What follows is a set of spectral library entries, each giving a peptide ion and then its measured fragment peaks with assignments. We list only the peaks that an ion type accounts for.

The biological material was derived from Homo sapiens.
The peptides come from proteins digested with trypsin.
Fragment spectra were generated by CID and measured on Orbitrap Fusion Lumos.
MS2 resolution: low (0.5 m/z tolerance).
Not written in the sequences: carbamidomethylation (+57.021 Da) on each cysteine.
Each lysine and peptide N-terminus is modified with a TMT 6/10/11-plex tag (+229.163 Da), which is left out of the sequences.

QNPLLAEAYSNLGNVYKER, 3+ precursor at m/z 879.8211
1408.64 : 26 = y10; 1321.63 : 13 = y9; 1232.13 : 92 = b18++
1140.63 : 96 = y18++; 1095.35 : 22 = y7 isotope; 1094.46 : 49 = y7
1083.59 : 100 = y17++; 1067.40 : 13 = b8 isotope; 1066.42 : 28 = b8
996.29 : 15 = b7 isotope; 995.36 : 39 = b7; 978.65 : 29 = y15++
921.98 : 31 = y14++; 873.96 : 18 = precursor-H2O+++; 866.35 : 29 = b6
857.95 : 38 = b14++; 848.97 : 15 = b14-H2O++; 824.29 : 29 = y4
821.67 : 43 = y12++; 796.45 : 13 = b5 isotope; 795.35 : 53 = b5
786.16 : 12 = y11++; 772.45 : 35 = b12++; 704.90 : 17 = y10++
682.19 : 33 = b4; 661.23 : 16 = y3; 604.38 : 11 = y8++
472.18 : 33 = b2; 358.12 : 15 = b1
Conf.: 99%

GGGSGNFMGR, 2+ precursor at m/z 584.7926
995.29 : 11 = b9 isotope; 994.23 : 25 = b9; 938.24 : 11 = b8 isotope
937.21 : 37 = b8; 882.21 : 12 = y9; 806.27 : 50 = b7
789.24 : 14 = b7-NH3; 660.11 : 15 = b6 isotope; 659.25 : 39 = b6
575.90 : 100 = precursor-H2O++; 545.24 : 11 = b5; 488.25 : 11 = b4
460.21 : 11 = a4; 345.99 : 11 = y3-NH3
Conf.: 99%

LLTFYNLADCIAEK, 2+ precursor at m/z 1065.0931
1787.68 : 26 = y13 isotope; 1786.85 : 19 = y13; 1753.69 : 21 = b13
1674.62 : 34 = y12 isotope; 1673.65 : 33 = y12; 1573.74 : 31 = y11 isotope
1572.65 : 30 = y11; 1426.55 : 28 = y10 isotope; 1425.64 : 40 = y10
1280.57 : 64 = b9; 1262.42 : 41 = y9; 1148.42 : 18 = y8
1094.46 : 35 = b7; 1036.34 : 32 = y7 isotope; 1035.30 : 45 = y7
981.38 : 28 = b6; 964.35 : 29 = y6 or b6-NH3; 867.29 : 38 = b5
850.37 : 24 = y5 isotope; 849.34 : 100 = y5; 704.30 : 32 = b4
576.18 : 24 = y3; 456.29 : 26 = b2; 376.18 : 24 = y1
343.15 : 25 = b1
Conf.: 99%

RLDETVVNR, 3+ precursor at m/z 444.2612
718.24 : 7 = y6 isotope; 717.26 : 26 = y6; 597.22 : 3 = b3-NH3
589.23 : 4 = y5 isotope; 588.13 : 23 = y5; 578.86 : 17 = b8++
521.86 : 13 = b7++; 488.18 : 1 = y4 isotope; 487.21 : 6 = y4
472.28 : 11 = b6++; 438.45 : 32 = precursor-H2O+++; 422.67 : 5 = b5++
389.17 : 1 = y3 isotope; 388.16 : 10 = y3; 372.27 : 13 = b4++
358.25 : 3 = a1; 307.72 : 100 = b3++; 193.72 : 3 = b1++
175.08 : 4 = y1
Conf.: 99%